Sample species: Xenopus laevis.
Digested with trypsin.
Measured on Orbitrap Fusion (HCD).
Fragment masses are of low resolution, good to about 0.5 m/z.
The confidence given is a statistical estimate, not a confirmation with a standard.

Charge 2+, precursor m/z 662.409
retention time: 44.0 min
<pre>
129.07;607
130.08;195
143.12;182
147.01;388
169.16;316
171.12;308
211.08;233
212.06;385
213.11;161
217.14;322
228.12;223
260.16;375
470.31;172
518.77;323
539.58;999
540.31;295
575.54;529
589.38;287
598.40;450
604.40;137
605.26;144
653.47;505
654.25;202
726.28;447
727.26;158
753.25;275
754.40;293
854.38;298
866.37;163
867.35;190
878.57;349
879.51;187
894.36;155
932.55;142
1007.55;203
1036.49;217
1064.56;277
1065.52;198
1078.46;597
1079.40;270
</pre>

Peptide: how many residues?
It has 13 residues.

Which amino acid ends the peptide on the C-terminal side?
K (lysine).

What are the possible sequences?
1) VAGGGRIDKPILK	high

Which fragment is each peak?
y(1) = 147.01, y(2) = 260.16, y(4) = 470.31, y(5) = 598.40, b(2) = 171.12, b(3) = 228.12, b(8) = 726.28, b(9) = 854.38, b(11) = 1064.56, b(12)^2+ = 589.38, y(1)-H2O = 129.07, b(3)-NH3 = 211.08, a(2) = 143.12, precursor-H2O^2+ = 653.47, b(8) iso1 = 727.26, b(11) iso1 = 1065.52